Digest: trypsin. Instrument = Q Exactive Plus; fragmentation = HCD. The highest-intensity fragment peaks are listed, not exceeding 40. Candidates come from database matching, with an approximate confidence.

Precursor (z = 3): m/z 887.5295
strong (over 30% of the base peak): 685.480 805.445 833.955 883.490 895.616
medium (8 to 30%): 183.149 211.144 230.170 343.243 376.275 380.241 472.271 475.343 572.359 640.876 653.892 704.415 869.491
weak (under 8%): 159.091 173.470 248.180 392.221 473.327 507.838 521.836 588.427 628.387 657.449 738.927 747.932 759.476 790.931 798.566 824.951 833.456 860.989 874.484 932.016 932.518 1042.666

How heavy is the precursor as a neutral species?
Mass (neutral) 2659.567 Da, computed as (m/z − 1.00728) × 3.

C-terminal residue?
K, that is, lysine.

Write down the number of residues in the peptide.
19 residues long.

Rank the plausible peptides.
{"[TMT6plex]-GK[TMT6plex]DIGITYTSDGVPIPIVK[TMT6plex]": "secure, 99%"}

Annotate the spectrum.
y4 = 685.480, b12++ = 833.955, y6 = 895.616, b13++ = 883.490, b11++ = 805.445, y2 = 475.343, y1 = 376.275, internal PI-CO = 183.149, y4++ = 343.243, b9++ = 704.415, intact tag = 230.170, b8++ = 653.892, internal PI = 211.144, b7++ = 572.359, b3++ = 380.241, b3 = 759.476, b6++ = 521.836, y3 = 588.427, b12-H2O++ = 824.951, b6 = 1042.666, b10++ = 747.932, b14++ 13C = 932.518, y5 = 798.566, b10-H2O++ = 738.927, b13-H2O++ = 874.484, b14++ = 932.016

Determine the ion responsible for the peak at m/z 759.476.
At m/z 759.476 the ion is b3, which denotes the first 3 residues (GKD), charge 1+.